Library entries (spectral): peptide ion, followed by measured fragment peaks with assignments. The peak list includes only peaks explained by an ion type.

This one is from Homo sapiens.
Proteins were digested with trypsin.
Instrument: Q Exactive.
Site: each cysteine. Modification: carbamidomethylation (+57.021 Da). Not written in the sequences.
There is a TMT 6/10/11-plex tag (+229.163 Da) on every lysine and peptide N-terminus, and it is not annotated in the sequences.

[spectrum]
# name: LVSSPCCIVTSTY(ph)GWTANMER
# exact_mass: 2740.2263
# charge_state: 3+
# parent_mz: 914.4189
{133.043, 1} immonium C(cam), {136.076, 5} immonium Y, {201.123, 2} int. VT, {216.042, 3} immonium Y(ph), {230.170, 5} whole tag, {258.091, 1} int. PC, {304.161, 4} y2, {345.085, 2} int. TY(ph)
{373.191, 1} int. CIV, {402.106, 2} int. TY(ph)G, {414.106, 4} int. STY(ph)-H2O, {418.122, 2} int. PCC, {432.116, 1} int. STY(ph), {435.202, 7} y3, {442.327, 9} b2, {489.138, 3} int. STY(ph)G
{529.359, 9} b3, {532.218, 2} y4-NH3, {549.245, 20} y4, {598.380, 15} b4-H2O, {616.391, 63} b4, {620.282, 31} y5, {654.757, 5} y10^2, {698.274, 8} y11^2
{721.330, 57} y6, {748.797, 6} y12^2, {873.474, 37} b6, {907.409, 27} y7, {964.431, 100} y8, {1033.505, 82} b7, {1146.589, 79} b8, {1207.453, 46} y9
{1245.656, 90} b9, {1308.506, 35} y10, {1346.704, 43} b10, {1395.542, 51} y11, {1496.590, 50} y12
Assignment confidence: 0.99